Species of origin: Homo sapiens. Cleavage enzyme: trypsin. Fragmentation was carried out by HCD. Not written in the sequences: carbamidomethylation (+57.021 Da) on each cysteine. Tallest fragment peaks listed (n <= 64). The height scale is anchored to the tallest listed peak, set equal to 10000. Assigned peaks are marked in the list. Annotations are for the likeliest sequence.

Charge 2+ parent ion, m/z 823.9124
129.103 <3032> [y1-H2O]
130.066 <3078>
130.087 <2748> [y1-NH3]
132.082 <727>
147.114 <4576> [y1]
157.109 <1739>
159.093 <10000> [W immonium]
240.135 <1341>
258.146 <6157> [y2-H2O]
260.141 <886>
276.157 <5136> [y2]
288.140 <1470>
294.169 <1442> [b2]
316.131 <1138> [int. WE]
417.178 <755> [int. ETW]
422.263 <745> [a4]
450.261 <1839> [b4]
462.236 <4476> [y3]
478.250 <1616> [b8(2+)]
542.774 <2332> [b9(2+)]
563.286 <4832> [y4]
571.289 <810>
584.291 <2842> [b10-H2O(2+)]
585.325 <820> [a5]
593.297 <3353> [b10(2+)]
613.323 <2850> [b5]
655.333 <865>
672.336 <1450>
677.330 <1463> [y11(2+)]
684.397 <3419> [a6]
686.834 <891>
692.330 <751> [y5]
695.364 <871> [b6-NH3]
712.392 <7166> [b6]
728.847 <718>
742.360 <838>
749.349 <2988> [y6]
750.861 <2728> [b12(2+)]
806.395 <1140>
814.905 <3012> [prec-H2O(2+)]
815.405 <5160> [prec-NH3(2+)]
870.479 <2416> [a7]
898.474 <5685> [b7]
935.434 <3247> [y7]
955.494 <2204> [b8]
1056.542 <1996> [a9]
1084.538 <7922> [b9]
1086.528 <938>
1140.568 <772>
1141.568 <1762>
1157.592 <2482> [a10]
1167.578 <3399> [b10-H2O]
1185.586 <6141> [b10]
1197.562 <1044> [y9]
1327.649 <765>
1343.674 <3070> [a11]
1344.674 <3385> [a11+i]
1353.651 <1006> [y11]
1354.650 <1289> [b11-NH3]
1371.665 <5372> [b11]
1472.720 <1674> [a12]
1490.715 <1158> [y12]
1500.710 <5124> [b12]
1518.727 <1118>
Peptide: RHGVYVWGETWEK (99%)
Modifications: none
Calculated monoisotopic mass: 1645.8001 Da
Explained intensity: 87%
Cleavages seen: 11 of 12
Protein: Methylthioribulose-1-phosphate dehydratase (APIP, Q96GX9)
Observed mass: 1645.810 Da
Order taken from the database: G3-V4